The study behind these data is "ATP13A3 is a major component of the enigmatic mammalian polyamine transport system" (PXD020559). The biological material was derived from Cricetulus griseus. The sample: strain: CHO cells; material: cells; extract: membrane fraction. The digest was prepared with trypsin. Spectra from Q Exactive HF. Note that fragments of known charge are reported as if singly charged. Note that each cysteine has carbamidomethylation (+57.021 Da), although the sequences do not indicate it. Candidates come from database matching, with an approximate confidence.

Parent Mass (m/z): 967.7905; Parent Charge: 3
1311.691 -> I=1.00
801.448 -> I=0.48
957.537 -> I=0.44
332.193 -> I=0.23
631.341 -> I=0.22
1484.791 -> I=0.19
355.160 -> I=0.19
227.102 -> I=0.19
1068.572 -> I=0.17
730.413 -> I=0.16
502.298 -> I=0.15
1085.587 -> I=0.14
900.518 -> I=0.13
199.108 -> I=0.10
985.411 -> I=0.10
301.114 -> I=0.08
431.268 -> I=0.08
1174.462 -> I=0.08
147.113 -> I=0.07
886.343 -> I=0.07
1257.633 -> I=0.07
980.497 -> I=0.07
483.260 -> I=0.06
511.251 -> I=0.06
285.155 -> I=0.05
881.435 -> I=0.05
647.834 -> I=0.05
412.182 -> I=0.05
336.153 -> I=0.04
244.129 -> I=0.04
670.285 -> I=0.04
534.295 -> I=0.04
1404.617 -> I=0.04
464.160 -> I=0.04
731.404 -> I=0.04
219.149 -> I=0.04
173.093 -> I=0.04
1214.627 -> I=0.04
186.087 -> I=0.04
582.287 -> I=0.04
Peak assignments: 147.11 is y1 | 332.19 is y3 | 431.27 is y4 | 502.30 is y5 | 631.34 is y6 | 730.41 is y7 | 801.45 is y8 | 900.52 is y9 | 957.54 is y10 | 1085.59 is y11 | 1214.63 is y12 | 1311.69 is y13 | 173.09 is b2 | 336.15 is b3 | 1404.62 is b13 | 1068.57 is y11-NH3 | 534.30 is y11-H2O++ | 647.83 is y13-NH3++ | 886.34 is b8-H2O | 985.41 is b9-H2O | 186.09 is internal QG | 199.11 is internal EP-CO | 227.10 is internal EP | 285.16 is internal LNG | 301.11 is internal NGE | 355.16 is internal PEQ | 412.18 is internal PEQG | 511.25 is internal PEQGV | 582.29 is internal PEQGVA
Leading candidate: TAYSCYGTVSSLNGEPEQGVAVEAVGQK, confident, 99%
Elemental formula: C123H193N33O46S
Precursor mass error: -0.1 ppm
Intensity explained: 86%
Cleavages seen: 15 of 27
Neutral mass: 2900.350 Da
Order not shown by the fragments: T1-A2, S4-N13, G14-E15, G26-Q27